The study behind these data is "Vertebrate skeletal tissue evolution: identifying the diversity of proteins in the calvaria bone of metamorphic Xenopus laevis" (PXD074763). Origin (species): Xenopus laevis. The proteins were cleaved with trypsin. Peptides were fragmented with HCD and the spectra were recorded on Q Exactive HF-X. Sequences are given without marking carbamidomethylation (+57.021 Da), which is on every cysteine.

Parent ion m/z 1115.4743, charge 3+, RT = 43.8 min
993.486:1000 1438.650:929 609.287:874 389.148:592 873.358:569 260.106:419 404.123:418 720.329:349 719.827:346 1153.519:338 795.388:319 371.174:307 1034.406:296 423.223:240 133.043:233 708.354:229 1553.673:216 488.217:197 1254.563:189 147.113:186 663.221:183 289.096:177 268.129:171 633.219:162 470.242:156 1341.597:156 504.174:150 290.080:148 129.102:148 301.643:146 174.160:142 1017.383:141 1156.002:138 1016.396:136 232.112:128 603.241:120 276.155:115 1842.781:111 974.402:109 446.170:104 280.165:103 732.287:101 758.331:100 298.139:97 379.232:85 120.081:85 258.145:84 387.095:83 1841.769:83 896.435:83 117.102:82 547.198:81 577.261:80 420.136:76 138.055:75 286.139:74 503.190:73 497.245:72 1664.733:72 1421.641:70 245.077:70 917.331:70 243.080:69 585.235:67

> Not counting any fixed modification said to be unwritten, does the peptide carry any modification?
Negative.

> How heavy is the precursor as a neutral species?
Using (m/z − 1.00728) × 3, the mass is 3343.401 Da.

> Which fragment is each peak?
y1: 147.113
y2: 276.155
y3: 423.223
y5: 609.287
y6: 708.354
y7: 795.388
y8: 896.435
y9: 993.486
y9 2+: 497.245
y10: 1153.519
y10 2+: 577.261
y11: 1254.563
y12: 1341.597
y13: 1438.650
y13 2+: 719.827
y14: 1553.673
y16: 1841.769
y20 2+: 1156.002
b2: 260.106
b3: 389.148
b4: 488.217
b5: 603.241
b6: 732.287
b9: 1034.406
y1-H2O: 129.102
y2-H2O: 258.145
b5-H2O: 585.235
b9-H2O: 1016.396
b9-NH3: 1017.383
a2: 232.112
int(DE): 245.077
int(PST-H2O): 268.129
int(PST): 286.139
int(CQ): 289.096
int(CE): 290.080
int(PLC): 371.174
int(CQD): 404.123
int(CVC): 420.136
int(PSTC): 446.170
int(PLCV): 470.242
int(VCQD): 503.190
int(CEVD): 504.174
int(PLCVCQ): 758.331
imm F: 120.081
imm C(cam): 133.043
y13 2+ M+1: 720.329
y16 M+1: 1842.781

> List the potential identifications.
VCEVDESNTPLCVCQDPSTCPTSVGEFEK - 99%